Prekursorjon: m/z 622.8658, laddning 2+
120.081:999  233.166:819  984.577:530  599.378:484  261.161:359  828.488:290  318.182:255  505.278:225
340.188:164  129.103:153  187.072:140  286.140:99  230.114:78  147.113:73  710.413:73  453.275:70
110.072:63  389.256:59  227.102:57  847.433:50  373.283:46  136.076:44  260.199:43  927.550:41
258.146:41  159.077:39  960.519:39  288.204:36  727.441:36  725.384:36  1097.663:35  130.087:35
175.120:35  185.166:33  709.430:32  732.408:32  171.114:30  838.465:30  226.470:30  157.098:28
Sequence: FLGVTQPELLK (prob. 0.50); else FLGVTQPEILK (prob. 0.50)
Mass alone cannot separate the I and L versions.
Marked peaks, taking the likeliest candidate: 120.081 [immonium F], 129.103 [y1-H2O], 130.087 [y1-NH3], 147.113 [y1], 157.098 [GV internal], 171.114 [LG internal], 227.102 [PE internal], 230.114 [TQ internal], 233.166 [a2], 258.146 [GVT internal], 260.199 [y2], 261.161 [b2], 318.182 [b3], 340.188 [PEL internal], 373.283 [y3], 453.275 [PELL internal], 599.378 [y5], 709.430 [y6-H2O], 710.413 [y6-NH3], 727.441 [y6], 828.488 [y7], 927.550 [y8], 984.577 [y9], 1097.663 [y10]
Likely co-fragmented peptide: DAVLDGGIPFNK (2+, m/z 623.33): 187.072 [b2], 286.140 [b3], 505.278 [y4], 732.408 [y7], 847.433 [y8], 960.519 [y9]

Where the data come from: Cleavage enzyme: trypsin. The experiment used HCD for fragmentation.